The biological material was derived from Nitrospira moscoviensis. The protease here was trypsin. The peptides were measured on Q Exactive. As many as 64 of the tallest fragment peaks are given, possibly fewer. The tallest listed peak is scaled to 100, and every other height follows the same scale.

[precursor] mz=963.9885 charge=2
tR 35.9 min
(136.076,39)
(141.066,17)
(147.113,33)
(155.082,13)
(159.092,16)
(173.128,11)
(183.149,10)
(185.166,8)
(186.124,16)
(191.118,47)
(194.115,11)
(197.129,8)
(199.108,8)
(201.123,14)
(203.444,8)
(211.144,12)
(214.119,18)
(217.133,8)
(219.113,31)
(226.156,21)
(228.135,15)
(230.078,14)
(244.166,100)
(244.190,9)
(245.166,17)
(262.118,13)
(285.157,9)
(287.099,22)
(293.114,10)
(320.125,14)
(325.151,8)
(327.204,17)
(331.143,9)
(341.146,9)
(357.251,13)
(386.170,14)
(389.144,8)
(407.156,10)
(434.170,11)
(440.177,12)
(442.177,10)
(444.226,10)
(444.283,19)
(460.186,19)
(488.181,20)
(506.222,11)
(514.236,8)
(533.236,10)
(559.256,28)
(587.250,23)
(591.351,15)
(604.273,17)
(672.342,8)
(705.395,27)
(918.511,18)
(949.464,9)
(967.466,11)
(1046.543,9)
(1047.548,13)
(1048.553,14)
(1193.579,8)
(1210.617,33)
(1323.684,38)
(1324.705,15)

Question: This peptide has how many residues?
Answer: Number of residues: 17.

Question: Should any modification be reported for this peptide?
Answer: Negative.

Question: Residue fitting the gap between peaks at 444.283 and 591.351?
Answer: Delta = 147.068; match: phenylalanine (F) (residue mass 147.068).

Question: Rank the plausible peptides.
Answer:
1) AFGDNVLYENVNFSLPK [almost certain, 99%]

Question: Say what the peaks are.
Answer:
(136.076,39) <imm. Y>
(141.066,17) <?>
(147.113,33) <y1>
(155.082,13) <?>
(159.092,16) <?>
(173.128,11) <SL-28 internal>
(183.149,10) <LP-28 internal>
(185.166,8) <?>
(186.124,16) <NV-28 internal>
(191.118,47) <a2>
(194.115,11) <?>
(197.129,8) <?>
(199.108,8) <?>
(201.123,14) <SL internal>
(203.444,8) <?>
(211.144,12) <LP internal>
(214.119,18) <NV internal>
(217.133,8) <?>
(219.113,31) <b2>
(226.156,21) <y2-18>
(228.135,15) <?>
(230.078,14) <DN internal>
(244.166,100) <y2>
(244.190,9) <?>
(245.166,17) <?>
(262.118,13) <NF internal>
(285.157,9) <?>
(287.099,22) <GDN internal>
(293.114,10) <YE internal>
(320.125,14) <FGD internal>
(325.151,8) <?>
(327.204,17) <NVL internal>
(331.143,9) <?>
(341.146,9) <?>
(357.251,13) <y3>
(386.170,14) <GDNV internal>
(389.144,8) <YEN-18 internal>
(407.156,10) <YEN internal>
(434.170,11) <FGDN internal>
(440.177,12) <?>
(442.177,10) <?>
(444.226,10) <?>
(444.283,19) <y4>
(460.186,19) <?>
(488.181,20) <b5-17>
(506.222,11) <YENV internal>
(514.236,8) <?>
(533.236,10) <?>
(559.256,28) <?>
(587.250,23) <b6-17>
(591.351,15) <y5>
(604.273,17) <b6>
(672.342,8) <?>
(705.395,27) <y6>
(918.511,18) <y8>
(949.464,9) <?>
(967.466,11) <?>
(1046.543,9) <?>
(1047.548,13) <y9>
(1048.553,14) <y9 iso1>
(1193.579,8) <y10-17>
(1210.617,33) <y10>
(1323.684,38) <?>
(1324.705,15) <?>

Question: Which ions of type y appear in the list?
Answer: y1, y2, y3, y4, y5, y6, y8, y9 and y10.

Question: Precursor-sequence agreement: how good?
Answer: The computed m/z is 963.9834; the error is therefore +5.2 ppm.

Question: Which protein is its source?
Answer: Energy-dependent translational throttle protein EttA (yjjK, A0A0K2GK24), residues 337 to 353.

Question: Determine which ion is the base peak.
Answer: The signal at m/z 244.166 is annotated y2: the last 2 residues (PK), charge 1+.